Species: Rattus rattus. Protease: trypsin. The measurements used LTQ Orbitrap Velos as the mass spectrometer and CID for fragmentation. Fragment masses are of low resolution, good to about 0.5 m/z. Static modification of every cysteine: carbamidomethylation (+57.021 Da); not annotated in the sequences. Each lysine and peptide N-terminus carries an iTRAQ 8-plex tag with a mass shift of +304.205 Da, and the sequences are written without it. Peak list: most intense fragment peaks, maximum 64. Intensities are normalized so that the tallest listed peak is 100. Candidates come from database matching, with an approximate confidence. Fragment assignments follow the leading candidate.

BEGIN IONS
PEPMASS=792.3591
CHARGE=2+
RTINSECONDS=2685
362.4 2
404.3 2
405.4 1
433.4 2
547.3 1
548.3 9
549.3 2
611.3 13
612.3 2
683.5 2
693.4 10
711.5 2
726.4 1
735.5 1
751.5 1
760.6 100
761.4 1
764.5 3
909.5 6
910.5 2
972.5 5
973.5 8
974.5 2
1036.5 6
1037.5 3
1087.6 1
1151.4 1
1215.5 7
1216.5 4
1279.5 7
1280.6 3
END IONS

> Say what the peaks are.
611.3 y4 | 693.4 b4-H2O | 548.3 b3 | 973.5 b6 | 1036.5 y7 | 1037.5 y7 M+1 | 612.3 y4 M+1 | 974.5 b6 M+1 | 549.3 b3 M+1 | 362.4 b1

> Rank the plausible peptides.
GADYM[Oxidation]DCLYR
ID confidence: 99%

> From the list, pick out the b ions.
b1, b3 and b6.